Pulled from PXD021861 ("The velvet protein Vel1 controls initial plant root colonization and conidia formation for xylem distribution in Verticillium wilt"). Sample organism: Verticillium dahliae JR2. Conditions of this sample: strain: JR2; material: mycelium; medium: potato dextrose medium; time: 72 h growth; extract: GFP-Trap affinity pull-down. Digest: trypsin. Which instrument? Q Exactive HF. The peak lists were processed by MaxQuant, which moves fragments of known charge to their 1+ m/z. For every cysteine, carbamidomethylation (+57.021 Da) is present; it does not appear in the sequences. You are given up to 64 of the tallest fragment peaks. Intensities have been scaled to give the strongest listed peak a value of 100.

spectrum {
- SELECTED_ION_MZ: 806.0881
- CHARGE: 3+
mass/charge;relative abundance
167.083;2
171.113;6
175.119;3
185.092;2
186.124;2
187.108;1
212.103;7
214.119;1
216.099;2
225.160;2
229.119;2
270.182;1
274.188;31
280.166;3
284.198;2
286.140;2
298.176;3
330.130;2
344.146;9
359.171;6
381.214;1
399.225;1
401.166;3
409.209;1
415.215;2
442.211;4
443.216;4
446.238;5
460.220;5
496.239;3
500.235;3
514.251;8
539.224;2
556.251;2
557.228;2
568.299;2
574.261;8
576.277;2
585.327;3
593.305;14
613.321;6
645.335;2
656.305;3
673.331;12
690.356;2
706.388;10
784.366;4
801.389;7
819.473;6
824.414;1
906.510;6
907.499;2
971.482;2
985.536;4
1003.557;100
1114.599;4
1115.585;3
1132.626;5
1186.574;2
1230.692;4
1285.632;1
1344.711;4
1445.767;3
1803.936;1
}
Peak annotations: {"y1 +R": 175.119, "y2 +V": 274.188, "y4 +GD": 446.238, "y5 +F": 593.305, "y6 +L": 706.388, "y7 +L": 819.473, "y8 +S": 906.510, "y9 +P": 1003.557, "y11 +VQ": 1230.692, "y13 +TN": 1445.767, "y16 +PNF": 1803.936, "b2 +AV": 171.113, "b3 +L": 284.198, "b4 +D": 399.225, "b5 +D": 514.251, "b6 +V": 613.321, "b8 +PN": 824.414, "b9 +F": 971.482, "b11 +TN": 1186.574, "b12 +V": 1285.632, "y5-NH3": 576.277, "y10-NH3": 1114.599, "b4-H2O": 381.214, "b5-H2O": 496.239, "a6": 585.327, "PS-H2O internal": 167.083, "PS internal": 185.092, "NV-CO internal": 186.124, "PN internal": 212.103, "NV internal": 214.119, "TN internal": 216.099, "LD internal": 229.119, "PSL-H2O internal": 280.166, "PSL internal": 298.176, "DDV internal": 330.130, "LDD internal": 344.146, "PNF internal": 359.171, "VLDD internal": 443.216, "PNFT internal": 460.220, "PNFTN internal": 574.261, "PNFTNV internal": 673.331}
Rank 1: AVLDDVPNFTNVQPSLLFGDVR - near certain, 99%
Mods: none | Calculated mass: 2415.2434 Da | Stretches of unproven order: A1-V2, P7-N8, T10-N11, G19-D20